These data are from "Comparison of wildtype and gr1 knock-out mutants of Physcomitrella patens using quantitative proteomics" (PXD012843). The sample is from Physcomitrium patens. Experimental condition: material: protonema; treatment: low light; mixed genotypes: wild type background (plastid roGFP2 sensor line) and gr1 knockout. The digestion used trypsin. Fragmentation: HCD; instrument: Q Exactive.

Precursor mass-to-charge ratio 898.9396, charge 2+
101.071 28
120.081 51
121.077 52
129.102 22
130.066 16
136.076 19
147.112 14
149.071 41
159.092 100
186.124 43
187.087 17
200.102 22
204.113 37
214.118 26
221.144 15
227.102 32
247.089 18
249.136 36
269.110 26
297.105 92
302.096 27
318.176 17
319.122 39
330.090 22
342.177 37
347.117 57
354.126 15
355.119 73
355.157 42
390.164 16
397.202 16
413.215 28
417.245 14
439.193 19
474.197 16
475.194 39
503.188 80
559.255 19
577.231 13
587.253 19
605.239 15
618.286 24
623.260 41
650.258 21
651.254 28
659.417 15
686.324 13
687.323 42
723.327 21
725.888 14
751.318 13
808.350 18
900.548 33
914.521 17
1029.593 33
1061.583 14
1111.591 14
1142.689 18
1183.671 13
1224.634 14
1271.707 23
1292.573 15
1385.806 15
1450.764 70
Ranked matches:
1. WC[+57.0215]PEYFGDVILVNGK	high, 85%
Modified residues: carbamidomethylation on C2
Calculated mass: 1795.8603 Da
Share of listed intensity explained: 27%
Bond coverage: 6 of 14
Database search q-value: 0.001
Organism: Physcomitrium patens
Measured neutral mass: 1795.865 Da
Cleavage: one end was not made by the enzyme
Order not fixed by the main ion series: W1-C2, P3-Y5, G7-L11, N13-G14
Peak labels:
* 120.081 = Imm-F
* 129.102 = y(1)-H2O
* 136.076 = Imm-Y
* 147.112 = y(1)
* 159.092 = Imm-W
* 186.124 = y(2)-H2O
* 318.176 = y(3)
* 319.122 = a(2)
* 347.117 = b(2)
* 390.164 = PEY internal
* 417.245 = y(4)
* 725.888 = y(13)^2
* 914.521 = y(9)
* 1061.583 = y(10)
* 1450.764 = y(13)